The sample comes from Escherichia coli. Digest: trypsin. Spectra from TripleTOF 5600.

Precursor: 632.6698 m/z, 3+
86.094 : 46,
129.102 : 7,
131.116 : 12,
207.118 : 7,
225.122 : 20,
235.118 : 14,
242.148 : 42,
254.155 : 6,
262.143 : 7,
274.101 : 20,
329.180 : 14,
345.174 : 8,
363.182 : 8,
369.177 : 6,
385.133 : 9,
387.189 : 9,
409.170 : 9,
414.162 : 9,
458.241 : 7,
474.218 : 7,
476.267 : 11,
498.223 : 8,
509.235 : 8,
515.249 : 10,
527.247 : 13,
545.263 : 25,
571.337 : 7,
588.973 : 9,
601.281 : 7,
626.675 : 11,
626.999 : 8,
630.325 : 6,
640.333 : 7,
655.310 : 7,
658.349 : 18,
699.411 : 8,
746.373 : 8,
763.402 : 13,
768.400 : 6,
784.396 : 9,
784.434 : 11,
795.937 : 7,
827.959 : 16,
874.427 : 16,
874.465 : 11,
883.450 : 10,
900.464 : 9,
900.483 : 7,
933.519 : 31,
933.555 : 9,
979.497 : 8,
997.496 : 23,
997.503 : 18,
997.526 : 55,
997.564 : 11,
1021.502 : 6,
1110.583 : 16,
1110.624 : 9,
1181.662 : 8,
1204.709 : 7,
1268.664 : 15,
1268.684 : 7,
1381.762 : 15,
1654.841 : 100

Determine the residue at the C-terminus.
K = lysine.

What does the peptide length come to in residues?
It contains 17 residues.

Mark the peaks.
y2 (262.14); y3 (409.17); y6 (763.40); y7 (900.46); y8 (997.50); y9 (1110.58); y11 (1268.66); y12 (1381.76); y14^2 (784.40); y15 (1654.84); b2 (242.15); b3 (329.18); b5 (515.25); y1-18 (129.10); y3-64 (345.17); y6-17 (746.37); y7-17 (883.45); b2-17 (225.12); b4-17 (369.18); b5-17 (498.22); b8-18 (768.40); b10-17 (979.50); p-18^3 (626.68); p-17^3 (627.00); int(PH) (235.12); int(SGE) (274.10); int(SGEL) (387.19); imm(L/I) (86.09)

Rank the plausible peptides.
IQSGELSAIPHQLIM[+15.9949]DK
Reliability: 99%

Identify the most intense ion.
What appears at m/z 1654.841 is y15, namely the last 15 residues (SGELSAIPHQLIMDK), charge 1+.